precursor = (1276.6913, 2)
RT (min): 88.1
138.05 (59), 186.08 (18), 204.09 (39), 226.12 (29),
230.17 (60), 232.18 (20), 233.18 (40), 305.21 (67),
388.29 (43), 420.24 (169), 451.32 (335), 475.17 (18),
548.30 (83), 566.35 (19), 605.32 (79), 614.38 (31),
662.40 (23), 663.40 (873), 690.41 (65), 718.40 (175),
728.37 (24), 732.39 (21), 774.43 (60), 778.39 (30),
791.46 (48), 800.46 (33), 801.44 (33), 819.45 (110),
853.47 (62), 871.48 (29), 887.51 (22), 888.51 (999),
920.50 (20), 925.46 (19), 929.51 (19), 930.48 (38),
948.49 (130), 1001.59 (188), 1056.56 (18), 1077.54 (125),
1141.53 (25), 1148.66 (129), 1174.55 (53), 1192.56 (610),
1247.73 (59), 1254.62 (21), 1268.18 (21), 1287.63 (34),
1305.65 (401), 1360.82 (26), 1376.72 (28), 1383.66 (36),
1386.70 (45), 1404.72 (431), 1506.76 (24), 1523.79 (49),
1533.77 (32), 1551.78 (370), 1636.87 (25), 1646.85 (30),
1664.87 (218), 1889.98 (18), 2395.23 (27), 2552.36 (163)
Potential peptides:
#1 [+304.2071]-DQGLTEEDIVFLPQPDK[+304.2071] 0.99
Elemental formula: C102[13C]14H184N22[15N]4O37
Monoisotopic mass: 2551.3667 Da
Precursor error: +0.5 ppm
Backbone bonds with an ion: 16 of 16
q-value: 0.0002
Protein: Prostaglandin-H2 D-isomerase (Ptgds, P22057)
Organism: Rattus norvegicus
Precursor neutral mass: 2551.368 Da
Marked peaks: {"y(1)": 451.32, "y(2)": 566.35, "y(3)": 663.40, "y(4)": 791.46, "y(5)": 888.51, "y(6)": 1001.59, "y(7)": 1148.66, "y(8)": 1247.73, "y(9)": 1360.82, "b(1)": 420.24, "b(2)": 548.30, "b(3)": 605.32, "b(4)": 718.40, "b(5)": 819.45, "b(6)": 948.49, "b(7)": 1077.54, "b(8)": 1192.56, "b(9)": 1305.65, "b(10)": 1404.72, "b(11)": 1551.78, "b(12)": 1664.87, "b(14)": 1889.98, "y(4)-NH3": 774.43, "y(5)-NH3": 871.48, "b(5)-H2O": 801.44, "b(6)-H2O": 930.48, "b(8)-H2O": 1174.55, "b(9)-H2O": 1287.63, "b(10)-H2O": 1386.70, "b(11)-H2O": 1533.77, "b(12)-H2O": 1646.85, "a(4)": 690.41, "a(6)": 920.50, "a(10)": 1376.72, "a(11)": 1523.79, "a(12)": 1636.87, "parent-NH3^2": 1268.18, "parent": 2552.36, "internal-PQ": 226.12, "internal-TEED": 475.17, "intact tag": 305.21}
Looks chimeric with: [+304.2071]-ENTEFSELELQEWYK[+304.2071], charge 2, m/z 1277.15; its peaks: y(2) 614.38, b(4) 778.39, y(3) 800.46, b(5) 925.46, y(4) 929.51, b(7) 1141.53, b(8) 1254.62, b(9) 1383.66

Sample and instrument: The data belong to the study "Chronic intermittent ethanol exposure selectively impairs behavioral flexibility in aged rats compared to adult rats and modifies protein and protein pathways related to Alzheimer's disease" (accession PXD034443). The sample material stems from Rattus norvegicus. Sample details: material: hippocampus; time: aged (70 weeks old at start); tmt mix: ethanol gavage and water gavage rats; fraction: 17. Peptides were produced with trypsin as the protease. Spectra were acquired on Q Exactive HF.